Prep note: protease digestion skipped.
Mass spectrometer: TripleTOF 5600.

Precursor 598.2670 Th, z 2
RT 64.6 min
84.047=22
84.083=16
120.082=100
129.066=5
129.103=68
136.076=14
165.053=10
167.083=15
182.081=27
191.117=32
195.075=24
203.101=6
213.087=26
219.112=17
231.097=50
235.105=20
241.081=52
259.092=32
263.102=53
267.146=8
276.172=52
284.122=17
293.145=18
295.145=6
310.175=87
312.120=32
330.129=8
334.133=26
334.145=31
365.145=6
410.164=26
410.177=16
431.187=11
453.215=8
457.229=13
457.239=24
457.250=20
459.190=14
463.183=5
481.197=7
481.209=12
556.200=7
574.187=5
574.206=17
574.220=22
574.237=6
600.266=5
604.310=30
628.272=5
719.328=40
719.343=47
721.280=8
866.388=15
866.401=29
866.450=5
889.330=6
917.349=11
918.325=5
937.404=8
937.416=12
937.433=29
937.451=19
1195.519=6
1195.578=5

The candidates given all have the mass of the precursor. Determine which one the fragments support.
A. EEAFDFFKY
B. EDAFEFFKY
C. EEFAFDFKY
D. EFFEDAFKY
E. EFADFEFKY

A. Looking at matched b and y ions, we get 9 for A, 5 for B, 6 for C, 3 for D and 4 for E.

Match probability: 99%
Explained peaks: 84.047 (immonium E-H2O), 84.083 (immonium K-NH3), 120.082 (immonium F), 136.076 (immonium Y), 182.081 (y1), 191.117 (AF-CO internal), 219.112 (AF internal), 231.097 (a2), 235.105 (FD-CO internal), 241.081 (b2-H2O), 259.092 (b2), 263.102 (FD internal), 267.146 (FF-CO internal), 276.172 (FK internal), 293.145 (y2-NH3), 295.145 (FF internal), 310.175 (y2), 312.120 (b3-H2O), 330.129 (b3), 334.145 (AFD internal), 410.164 (FDF internal), 457.250 (y3), 459.190 (b4-H2O), 463.183 (EAFD internal), 481.209 (AFDF internal), 574.220 (b5-H2O), 604.310 (y4), 719.343 (y5), 721.280 (b6-H2O), 866.401 (y6), 937.451 (y7), 1195.519 (precursor)